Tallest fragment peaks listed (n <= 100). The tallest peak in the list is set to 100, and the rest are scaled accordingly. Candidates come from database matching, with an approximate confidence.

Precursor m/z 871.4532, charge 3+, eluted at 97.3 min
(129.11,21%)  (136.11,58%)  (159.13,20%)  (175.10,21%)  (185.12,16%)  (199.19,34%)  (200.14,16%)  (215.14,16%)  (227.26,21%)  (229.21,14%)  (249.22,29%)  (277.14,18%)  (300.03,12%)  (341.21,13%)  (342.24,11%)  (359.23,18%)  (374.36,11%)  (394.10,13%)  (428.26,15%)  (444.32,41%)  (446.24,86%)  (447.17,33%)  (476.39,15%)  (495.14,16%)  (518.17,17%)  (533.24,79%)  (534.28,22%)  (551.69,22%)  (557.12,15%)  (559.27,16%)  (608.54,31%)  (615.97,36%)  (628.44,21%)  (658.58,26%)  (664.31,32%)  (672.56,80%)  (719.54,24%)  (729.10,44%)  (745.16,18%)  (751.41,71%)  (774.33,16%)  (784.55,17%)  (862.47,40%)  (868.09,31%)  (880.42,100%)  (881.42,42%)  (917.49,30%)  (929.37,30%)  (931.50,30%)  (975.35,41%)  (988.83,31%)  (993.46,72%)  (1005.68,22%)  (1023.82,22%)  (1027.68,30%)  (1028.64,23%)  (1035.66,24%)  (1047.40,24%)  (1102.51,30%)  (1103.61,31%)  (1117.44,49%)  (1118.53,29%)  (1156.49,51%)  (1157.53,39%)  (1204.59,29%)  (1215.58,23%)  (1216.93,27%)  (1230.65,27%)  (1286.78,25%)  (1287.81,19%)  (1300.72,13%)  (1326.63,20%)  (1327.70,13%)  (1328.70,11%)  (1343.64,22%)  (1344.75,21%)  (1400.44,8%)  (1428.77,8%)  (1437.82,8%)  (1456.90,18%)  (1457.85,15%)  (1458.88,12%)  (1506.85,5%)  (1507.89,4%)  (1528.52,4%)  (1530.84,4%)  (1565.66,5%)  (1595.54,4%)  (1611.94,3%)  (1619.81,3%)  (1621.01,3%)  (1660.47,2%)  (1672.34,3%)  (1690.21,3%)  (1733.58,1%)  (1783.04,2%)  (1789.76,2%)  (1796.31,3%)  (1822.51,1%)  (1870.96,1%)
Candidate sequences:
- IIPNHELVGELAGLYLESMSPSSR [0.98]
Modified residues: none | Elemental formula: C115H186N30O37S | Monoisotopic mass: 2611.3316 Da | Mass error: +2.4 ppm | Intensity explained: 52% | Cleavages seen: 13 of 23 | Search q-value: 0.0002 | Organism: Mus musculus
Identified fragments:
136.11	imm. Y
175.10	y1
199.19	a2
227.26	b2
428.26	y4-H2O
446.24	y4
447.17	y4 13C
533.24	y5
534.28	y5 13C
608.54	b11++
664.31	y6
672.56	b13++
729.10	b14++
751.41	y7
880.42	y8
881.42	y8 13C
931.50	b17++
975.35	b18++
993.46	y9
1102.51	b10
1156.49	y10
1157.53	y10 13C
1215.58	b11
1286.78	b12
1287.81	b12 13C
1326.63	y12
1327.70	y12 13C
1343.64	b13
1344.75	b13 13C
1456.90	b14
1457.85	b14 13C
1619.81	b15
1621.01	b15 13C

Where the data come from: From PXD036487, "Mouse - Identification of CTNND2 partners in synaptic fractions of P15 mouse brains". Taxon: Mus musculus. The sample: strain: Swiss; material: brain synaptic membrane fraction; time: postnatal day 15. For digestion, trypsin was used. Fragmentation by HCD; spectra measured on Orbitrap Fusion. Low-resolution MS/MS; allow 0.5 m/z on fragment masses.